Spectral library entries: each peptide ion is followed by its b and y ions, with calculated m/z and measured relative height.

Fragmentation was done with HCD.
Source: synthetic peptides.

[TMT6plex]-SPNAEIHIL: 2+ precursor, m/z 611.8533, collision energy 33
245.186 / 4 = y2+
317.202 / 6 = b1+
382.245 / 15 = y3+
489.764 / 100 = b7++
495.329 / 3 = y4+
528.298 / 3 = b3+
546.306 / 16 = b8++
599.335 / 7 = b4+
728.378 / 51 = b5+
841.462 / 72 = b6+
978.521 / 3 = b7+

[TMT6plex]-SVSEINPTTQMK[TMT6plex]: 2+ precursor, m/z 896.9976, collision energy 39
317.202 / 59 = b1+
376.276 / 49 = y1+
416.271 / 35 = b2+
503.303 / 35 = b3+
507.316 / 29 = y2+
632.345 / 100 = b4+
635.375 / 20 = y3+
736.422 / 20 = y4+
745.429 / 33 = b5+
837.470 / 7 = y5+
859.472 / 49 = b6+
934.523 / 41 = y6+
956.525 / 2 = b7+
1048.566 / 12 = y7+
1057.573 / 2 = b8+
1161.650 / 4 = y8+

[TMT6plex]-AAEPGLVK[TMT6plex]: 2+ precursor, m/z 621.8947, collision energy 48
301.207 / 100 = b1+
372.244 / 77 = b2+
376.276 / 65 = y1+
475.344 / 25 = y2+
501.287 / 55 = b3+
588.428 / 5 = y3+
598.340 / 4 = b4+
645.450 / 8 = y4+
655.361 / 17 = b5+
742.502 / 27 = y5+
768.445 / 9 = b6+
867.514 / 2 = b7+
871.545 / 1 = y6+
942.582 / 1 = y7+

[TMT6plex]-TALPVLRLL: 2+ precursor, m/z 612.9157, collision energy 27
132.102 / 1 = y1+
245.186 / 11 = y2+
331.218 / 27 = b1+
401.287 / 3 = y3+
402.255 / 18 = b2+
490.826 / 100 = b7++
515.339 / 58 = b3+
547.368 / 52 = b8++
710.492 / 34 = y6+
711.460 / 22 = b5+
823.576 / 6 = y7+
824.544 / 8 = b6+
894.614 / 13 = y8+

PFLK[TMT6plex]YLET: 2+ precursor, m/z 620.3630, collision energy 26
245.128 / 49 = b2+
249.108 / 8 = y2+
358.239 / 71 = b4++
439.771 / 90 = b5++
496.313 / 83 = b6++
560.834 / 100 = b7++
715.470 / 61 = b4+
878.534 / 35 = b5+
882.513 / 49 = y5+
991.618 / 20 = b6+
995.597 / 63 = y6+
1142.666 / 15 = y7+

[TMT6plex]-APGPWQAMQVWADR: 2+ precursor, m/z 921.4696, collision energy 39
175.119 / 61 = y1+
290.146 / 5 = y2+
301.207 / 100 = b1+
361.183 / 11 = y3+
398.260 / 5 = b2+
547.262 / 19 = y4+
646.331 / 11 = y5+
694.332 / 4 = y11++
738.414 / 9 = b5+
771.370 / 14 = y13++
774.389 / 10 = y6+
866.472 / 11 = b6+
905.430 / 19 = y7+
937.509 / 10 = b7+
976.467 / 35 = y8+
1068.550 / 7 = b8+
1104.526 / 22 = y9+
1196.608 / 6 = b9+
1290.605 / 7 = y10+
1295.677 / 3 = b10+
1387.658 / 8 = y11+
1444.679 / 11 = y12+
1541.732 / 54 = y13+

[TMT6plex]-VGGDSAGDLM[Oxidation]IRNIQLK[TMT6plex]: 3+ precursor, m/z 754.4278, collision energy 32
329.239 / 36 = b1+
376.276 / 48 = y1+
386.260 / 12 = b2+
443.282 / 8 = b3+
489.360 / 24 = y2+
557.369 / 12 = y7++
558.308 / 48 = b4+
617.418 / 24 = y3+
645.341 / 12 = b5+
687.429 / 16 = y9++
716.378 / 12 = b6+
730.502 / 12 = y4+
773.399 / 8 = b7+
844.545 / 24 = y5+
888.426 / 100 = b8+
967.022 / 4 = y16++
1001.510 / 16 = b9+
1886.000 / 8 = b16+

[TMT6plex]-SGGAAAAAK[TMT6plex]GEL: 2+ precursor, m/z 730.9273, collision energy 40
132.102 / 1 = y1+
317.202 / 41 = b1+
374.224 / 19 = b2+
431.245 / 35 = b3+
502.282 / 69 = b4+
544.319 / 5 = y10++
572.348 / 55 = b9++
573.319 / 85 = b5+
600.859 / 22 = b10++
644.357 / 100 = b6+
665.380 / 57 = b11++
675.424 / 48 = y4+
715.394 / 90 = b7+
746.461 / 43 = y5+
786.431 / 55 = b8+
817.498 / 38 = y6+
888.535 / 30 = y7+
959.572 / 22 = y8+
1030.609 / 7 = y9+
1087.631 / 9 = y10+
1144.652 / 24 = y11+

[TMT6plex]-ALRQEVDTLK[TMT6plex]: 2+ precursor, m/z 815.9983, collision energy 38
301.207 / 25 = b1+
376.276 / 80 = y1+
414.291 / 14 = b2+
489.360 / 19 = y2+
521.298 / 17 = b7++
570.393 / 22 = b3+
571.822 / 5 = b8++
590.407 / 100 = y3+
609.356 / 7 = y8++
628.364 / 3 = b9++
665.898 / 5 = y9++
698.451 / 5 = b4+
705.434 / 15 = y4+
804.503 / 18 = y5+
827.494 / 21 = b5+
926.562 / 8 = b6+
933.545 / 7 = y6+
1041.589 / 100 = b7+
1061.604 / 10 = y7+
1142.637 / 7 = b8+
1255.721 / 9 = b9+
1330.789 / 1 = y9+

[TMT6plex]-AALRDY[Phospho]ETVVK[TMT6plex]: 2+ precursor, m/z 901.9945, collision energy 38
301.207 / 17 = b1+
372.244 / 23 = b2+
376.276 / 100 = y1+
475.344 / 40 = y2+
485.328 / 14 = b3+
574.413 / 12 = y3+
615.292 / 4 = b8++
641.430 / 13 = b4+
659.834 / 12 = y8++
664.826 / 5 = b9++
675.460 / 14 = y4+
714.360 / 3 = b10++
716.376 / 13 = y9++
751.895 / 14 = y10++
756.457 / 22 = b5+
804.503 / 5 = y5+
1047.532 / 12 = y6+
1128.529 / 8 = b7+
1162.559 / 9 = y7+
1318.661 / 2 = y8+
1328.645 / 7 = b9+
1427.713 / 13 = b10+

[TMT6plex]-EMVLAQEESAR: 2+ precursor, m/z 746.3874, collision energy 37
175.119 / 100 = y1+
246.156 / 10 = y2+
333.188 / 47 = y3+
359.213 / 87 = b1+
490.253 / 92 = b2+
589.322 / 100 = b3+
591.273 / 10 = y5+
702.406 / 92 = b4+
719.332 / 11 = y6+
773.443 / 64 = b5+
790.369 / 35 = y7+
901.501 / 36 = b6+
903.453 / 53 = y8+
1002.521 / 38 = y9+
1030.544 / 32 = b7+
1133.562 / 59 = y10+
1159.587 / 18 = b8+
1246.619 / 8 = b9+

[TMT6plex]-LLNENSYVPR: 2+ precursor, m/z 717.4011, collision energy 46
175.119 / 67 = y1+
272.172 / 76 = y2+
343.254 / 100 = b1+
371.240 / 12 = y3+
456.338 / 55 = b2+
534.303 / 8 = y4+
570.381 / 50 = b3+
621.336 / 6 = y5+
699.424 / 56 = b4+
735.378 / 10 = y6+
813.467 / 45 = b5+
900.499 / 23 = b6+
1091.548 / 5 = y9+

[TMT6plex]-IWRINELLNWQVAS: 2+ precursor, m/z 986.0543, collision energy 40
106.050 / 2 = y1+
177.087 / 5 = y2+
343.254 / 17 = b1+
529.334 / 5 = b2+
577.848 / 38 = b7++
634.390 / 37 = b8++
685.435 / 6 = b3+
691.411 / 100 = b9++
784.451 / 24 = b10++
848.480 / 14 = b11++
912.562 / 6 = b5+
1041.604 / 20 = b6+
1154.688 / 12 = b7+
1267.772 / 8 = b8+
1381.815 / 25 = b9+
1567.895 / 2 = b10+